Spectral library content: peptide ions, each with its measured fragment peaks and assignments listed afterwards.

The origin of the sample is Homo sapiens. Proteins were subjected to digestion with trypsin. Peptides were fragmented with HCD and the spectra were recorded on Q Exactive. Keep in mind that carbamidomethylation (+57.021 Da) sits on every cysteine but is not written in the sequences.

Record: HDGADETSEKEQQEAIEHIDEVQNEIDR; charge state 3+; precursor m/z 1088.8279
129.103	157
175.120	700 (y1)
253.094	999 (b2)
310.116	150 (b3)
381.153	206 (b4)
403.232	130 (y3)
496.179	426 (b5)
625.224	231 (b6)
646.321	106 (y5)
657.358	117
684.333	294 (y11++)
726.274	171 (b7)
774.372	245 (y6)
828.338	190 (b15++)
840.917	104 (y14++)
873.448	207 (y7)
905.451	108 (y15++)
942.344	231 (b9)
949.411	141 (b17++)
1002.489	551 (y8)
1003.935	97
1004.459	142
1005.131	192
1017.949	348 (b18++)
1043.477	232
1060.500	127
1070.476	170
1074.490	225 (b19++)
1077.153	116
1080.511	105
1082.822	367 (precursor-H2O+++)
1100.512	197 (y9-NH3)
1117.516	970 (y9)
1131.999	155 (b20++)
1150.661	223
1162.567	109
1181.481	155 (b11-H2O)
1196.528	106 (b21++)
1230.601	625 (y10)
1246.557	122
1270.610	121
1310.584	118
1320.620	187 (y22++)
1321.647	115
1367.653	547 (y11)
1376.657	145 (y23-NH3++)
1385.160	102 (y23++)
1385.643	267
1438.769	329
1442.700	115
1443.159	142
1455.623	109 (b13)
1478.693	164 (y12-H2O)
1496.716	512 (y12)
1498.180	121 (y26-NH3++)
1506.720	403 (y26++)
1507.181	496
1545.706	108 (b27++)
1564.215	163 (y27++)
1569.690	113
1609.800	146 (y13)
1680.839	136 (y14)
1768.792	109 (b16)
1897.836	152 (b17)
How sure: almost certain

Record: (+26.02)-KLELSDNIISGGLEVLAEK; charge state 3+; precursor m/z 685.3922
120.082	682
129.103	213 (y1-H2O)
130.087	103 (y1-NH3)
136.076	117
143.119	85 (internal GL-CO)
145.061	57 (internal SG)
147.114	188 (y1)
155.119	82 (b1)
163.113	250
171.114	69 (internal GL)
173.129	81 (internal LS-CO)
175.120	98
183.113	64 (internal LS-H2O)
183.150	56
185.129	54 (internal LA)
201.124	144 (internal LS)
202.083	107 (internal SGG)
211.145	67
215.140	57 (internal LE-CO)
217.100	69
228.136	64 (internal NI)
229.119	67 (internal EV)
235.109	108
243.134	77 (internal LE)
258.146	109 (y2-H2O)
260.198	68
263.104	105
276.156	112 (y2)
287.173	101
300.156	56 (internal GLE)
315.168	90 (internal ISGG)
342.205	63 (internal LEV)
347.194	276 (y3)
357.177	65 (internal GGLE)
397.247	107 (b3)
413.721	67 (b7++)
426.200	84
444.211	146
460.279	302 (y4)
510.332	100 (b4)
525.271	66
543.279	149
559.348	233 (y5)
597.367	62 (b5)
656.363	78
688.391	266 (y6)
712.392	222 (b6)
727.404	74
791.397	59
801.478	62 (y7)
808.420	72 (b7-H2O)
809.409	328 (b7-NH3)
826.434	861 (b7)
838.003	60
858.497	178 (y8)
894.502	55
911.526	194 (a8)
915.519	351 (y9)
921.512	94 (b8-H2O)
922.496	229 (b8-NH3)
939.519	855 (b8)
1002.551	999 (y10)
1052.608	79 (b9)
1115.637	189 (y11)
How sure: highly likely